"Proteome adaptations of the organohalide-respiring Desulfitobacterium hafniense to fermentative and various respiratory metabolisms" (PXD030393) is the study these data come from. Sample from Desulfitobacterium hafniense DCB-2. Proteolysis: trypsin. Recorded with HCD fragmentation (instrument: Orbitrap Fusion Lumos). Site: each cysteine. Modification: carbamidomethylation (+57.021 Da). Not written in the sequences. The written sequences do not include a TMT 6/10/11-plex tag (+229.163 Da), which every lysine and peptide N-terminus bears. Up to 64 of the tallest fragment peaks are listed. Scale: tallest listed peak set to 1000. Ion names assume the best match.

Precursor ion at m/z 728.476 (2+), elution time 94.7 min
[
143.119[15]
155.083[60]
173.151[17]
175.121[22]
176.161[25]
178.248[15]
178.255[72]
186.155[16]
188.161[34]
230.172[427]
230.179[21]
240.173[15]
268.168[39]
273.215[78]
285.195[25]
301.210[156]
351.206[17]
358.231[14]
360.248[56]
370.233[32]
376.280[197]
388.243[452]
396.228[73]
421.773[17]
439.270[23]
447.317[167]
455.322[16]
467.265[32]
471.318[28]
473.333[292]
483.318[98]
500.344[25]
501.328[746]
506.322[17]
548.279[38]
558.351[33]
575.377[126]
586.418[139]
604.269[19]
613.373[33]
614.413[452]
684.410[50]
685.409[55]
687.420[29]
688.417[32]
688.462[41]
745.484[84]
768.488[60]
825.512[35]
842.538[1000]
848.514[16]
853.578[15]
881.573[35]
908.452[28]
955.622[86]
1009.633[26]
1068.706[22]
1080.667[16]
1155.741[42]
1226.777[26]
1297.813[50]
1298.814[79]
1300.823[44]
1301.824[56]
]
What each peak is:
155.083: int. PG
230.172: whole tag
268.168: int. IPG
273.215: a1
301.210: b1
360.248: a2
370.233: b2-H2O
376.280: y1
388.243: b2
396.228: int. PGLQ
421.773: y6²⁺
447.317: y2
467.265: int. PGLQA
473.333: a3
483.318: b3-H2O
501.328: b3
558.351: y3-NH3
575.377: y3
586.418: a4
614.413: b4
688.462: y4
745.484: y5
768.488: b6
825.512: y6-NH3
842.538: y6
853.578: a7
881.573: b7
955.622: y7
1009.633: b8
1068.706: y8
1080.667: b9
1155.741: y9
First choice: ASLIPGLQAK
Estimated probability: 0.99
Calculated monoisotopic mass: 1454.9226 Da; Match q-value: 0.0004; Protein match: Ectoine/hydroxyectoine ABC transporter solute-binding protein (Dhaf_0746, B8FW24); Position in protein: 95-104; Termini: one end was not made by the enzyme; Residues whose order the peaks leave open: none